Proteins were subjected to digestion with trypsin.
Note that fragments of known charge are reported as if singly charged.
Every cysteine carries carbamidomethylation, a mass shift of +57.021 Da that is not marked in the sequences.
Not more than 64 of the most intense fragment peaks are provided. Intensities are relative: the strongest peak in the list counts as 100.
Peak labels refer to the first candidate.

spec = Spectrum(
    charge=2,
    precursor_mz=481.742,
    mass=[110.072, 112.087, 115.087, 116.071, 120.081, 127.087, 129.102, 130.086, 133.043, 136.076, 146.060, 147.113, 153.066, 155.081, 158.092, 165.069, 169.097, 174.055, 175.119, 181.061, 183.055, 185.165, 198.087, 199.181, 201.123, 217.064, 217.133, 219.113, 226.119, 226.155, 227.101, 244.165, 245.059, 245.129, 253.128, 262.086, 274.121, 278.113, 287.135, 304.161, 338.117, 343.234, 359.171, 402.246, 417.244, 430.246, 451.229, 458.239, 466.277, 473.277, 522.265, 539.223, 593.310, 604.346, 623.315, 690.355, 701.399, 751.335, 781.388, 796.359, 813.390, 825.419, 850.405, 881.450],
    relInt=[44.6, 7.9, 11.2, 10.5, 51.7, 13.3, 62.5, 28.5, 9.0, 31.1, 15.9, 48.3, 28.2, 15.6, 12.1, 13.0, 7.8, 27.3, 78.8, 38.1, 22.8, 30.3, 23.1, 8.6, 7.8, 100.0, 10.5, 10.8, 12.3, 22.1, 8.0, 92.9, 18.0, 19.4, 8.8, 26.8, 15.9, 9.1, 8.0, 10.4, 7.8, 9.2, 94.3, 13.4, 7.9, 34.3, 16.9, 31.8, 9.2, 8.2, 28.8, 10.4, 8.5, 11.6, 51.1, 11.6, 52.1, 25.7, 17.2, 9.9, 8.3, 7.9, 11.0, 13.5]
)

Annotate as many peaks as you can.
[(147.113, "y1"), (244.165, "y2"), (343.234, "y3"), (604.346, "y5"), (701.399, "y6"), (262.086, "b2"), (129.102, "y1-H2O"), (130.086, "y1-NH3"), (226.155, "y2-H2O"), (198.087, "b2-CH4SO"), (245.059, "b2-NH3"), (359.171, "int NPF"), (458.239, "int PFNV"), (120.081, "imm F")]

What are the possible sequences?
M[+15.9949]NPFNVPK [99%]